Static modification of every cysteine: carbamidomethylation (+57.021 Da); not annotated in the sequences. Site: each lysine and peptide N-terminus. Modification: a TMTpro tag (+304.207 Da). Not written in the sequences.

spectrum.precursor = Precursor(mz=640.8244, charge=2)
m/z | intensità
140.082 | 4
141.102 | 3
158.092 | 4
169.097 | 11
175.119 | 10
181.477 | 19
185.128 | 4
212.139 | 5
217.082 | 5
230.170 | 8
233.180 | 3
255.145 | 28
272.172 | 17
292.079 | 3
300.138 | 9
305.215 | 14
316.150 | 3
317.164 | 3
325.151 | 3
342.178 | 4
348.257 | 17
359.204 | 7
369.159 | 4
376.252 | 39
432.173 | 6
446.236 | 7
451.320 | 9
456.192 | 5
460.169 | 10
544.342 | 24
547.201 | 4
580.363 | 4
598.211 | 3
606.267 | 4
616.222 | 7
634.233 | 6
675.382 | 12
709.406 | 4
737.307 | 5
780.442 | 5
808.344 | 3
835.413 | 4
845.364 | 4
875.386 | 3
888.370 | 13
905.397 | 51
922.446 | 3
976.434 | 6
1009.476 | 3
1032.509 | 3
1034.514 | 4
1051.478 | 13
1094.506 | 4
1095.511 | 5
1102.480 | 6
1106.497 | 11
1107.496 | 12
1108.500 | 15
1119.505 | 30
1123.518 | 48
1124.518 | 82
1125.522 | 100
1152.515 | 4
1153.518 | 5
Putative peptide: APAMCSSPR
Conf.: very high, 99%
Monoisotopic mass: 1279.6338 Da
Share of listed intensity explained: 39%
Bonds covered: 8 of 8
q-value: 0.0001
Observed mass: 1279.634 Da
Residues whose order the peaks leave open: none
Identified fragments:
158.092  y1-NH3
175.119  y1
255.145  y2-NH3
272.172  y2
300.138  int PAM
305.215  tag ion
342.178  y3-NH3
348.257  a1
359.204  y3
369.159  y6(2+)
376.252  b1
446.236  y4
460.169  int PAMC
544.342  b3
547.201  int PAMCS
606.267  y5
634.233  int PAMCSS
675.382  b4
737.307  y6
808.344  y7
835.413  b5
888.370  y8-NH3
905.397  y8
922.446  b6
1009.476  b7

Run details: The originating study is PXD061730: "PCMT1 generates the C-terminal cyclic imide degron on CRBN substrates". Organisms in this study: Homo sapiens and Mus musculus. Sample details: run type: fraction series; material: hippocampus; tmt channels: wild type and Crbn knockout mice (4 each); fraction: 7. Enzyme used for proteolysis: trypsin. Acquired on Orbitrap Eclipse with HCD.